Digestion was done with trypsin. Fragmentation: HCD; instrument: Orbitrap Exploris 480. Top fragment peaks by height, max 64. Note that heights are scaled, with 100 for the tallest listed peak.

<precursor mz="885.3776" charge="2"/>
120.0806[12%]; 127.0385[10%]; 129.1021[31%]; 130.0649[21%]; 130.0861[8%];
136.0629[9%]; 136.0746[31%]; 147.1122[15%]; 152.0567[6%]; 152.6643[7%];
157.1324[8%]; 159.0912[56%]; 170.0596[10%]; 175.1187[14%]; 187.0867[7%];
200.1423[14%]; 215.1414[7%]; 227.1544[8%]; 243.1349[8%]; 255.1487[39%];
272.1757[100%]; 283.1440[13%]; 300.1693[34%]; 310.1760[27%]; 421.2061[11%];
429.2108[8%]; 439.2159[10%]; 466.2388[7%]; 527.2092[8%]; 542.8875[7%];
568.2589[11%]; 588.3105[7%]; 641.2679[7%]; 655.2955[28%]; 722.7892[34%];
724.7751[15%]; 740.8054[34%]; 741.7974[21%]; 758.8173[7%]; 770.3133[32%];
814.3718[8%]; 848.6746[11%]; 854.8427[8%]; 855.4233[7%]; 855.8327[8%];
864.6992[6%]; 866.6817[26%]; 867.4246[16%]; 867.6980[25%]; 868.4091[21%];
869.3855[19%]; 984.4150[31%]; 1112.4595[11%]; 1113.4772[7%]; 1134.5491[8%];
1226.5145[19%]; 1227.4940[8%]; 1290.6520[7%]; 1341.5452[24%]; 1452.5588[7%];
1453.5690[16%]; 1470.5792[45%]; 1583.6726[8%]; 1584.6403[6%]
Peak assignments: y(1)-H2O at 129.1021; y(1)-NH3 at 130.0861; Imm-Y at 136.0746; y(1) at 147.1122; Imm-W at 159.0912; internal LE at 243.1349; a(2) at 272.1757; b(2) at 300.1693; y(2) at 310.1760; y(3)-H2O at 421.2061; b(3) at 429.2108; y(3) at 439.2159; y(4) at 568.2589; y(5) at 655.2955; y(7) at 869.3855; y(8) at 984.4150; y(9) at 1112.4595; y(10) at 1226.5145; y(11) at 1341.5452; y(12)-H2O at 1452.5588; y(12)-NH3 at 1453.5690; y(12) at 1470.5792; y(13) at 1583.6726
Proposed sequence: WLEDNQDAE(me)SEEYK [0.85]
Mods: methylation on E9 | Chemical formula: C76H108N18O31 | Precursor error: -1.2 ppm | Backbone bonds with an ion: 12 of 13 | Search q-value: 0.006 | Measured neutral mass: 1768.741 Da | Order taken from the database: A8-E9